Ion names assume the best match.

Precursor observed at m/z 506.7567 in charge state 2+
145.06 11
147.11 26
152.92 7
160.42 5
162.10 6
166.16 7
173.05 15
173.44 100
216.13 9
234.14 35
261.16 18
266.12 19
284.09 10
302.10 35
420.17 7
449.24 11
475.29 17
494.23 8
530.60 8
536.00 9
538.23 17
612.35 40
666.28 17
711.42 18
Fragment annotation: 145.06 [a2]; 147.11 [y1]; 173.05 [b2]; 216.13 [y2-H2O]; 234.14 [y2]; 266.12 [int HQ]; 284.09 [b3-H2O]; 302.10 [b3]; 449.24 [y8++]; 475.29 [y4]; 538.23 [b5]; 612.35 [y5]; 666.28 [b6]; 711.42 [y6]
Proposed peptides:
  DGEVHQISK (very strong)
Formula: C42H69N13O16
Theoretical neutral mass: 1011.4985 Da
Intensity explained: 62%
Backbone bonds with an ion: 8 of 8
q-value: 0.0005
Source protein: P-type Ca(2+) transporter (CD630_16370, Q186J2)
Organism: Clostridioides difficile
Observed mass: 1011.499 Da
Order taken from the database: none

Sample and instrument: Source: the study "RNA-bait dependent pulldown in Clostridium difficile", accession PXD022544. Material from Clostridioides difficile 630 was analysed. The sample: strain: 630; material: cell lysate; extract: RNA-bait pull-down eluate (streptavidin beads). Proteins were cut into peptides with trypsin. The peptide ions were fragmented by HCD; the mass spectrometer was Orbitrap Fusion.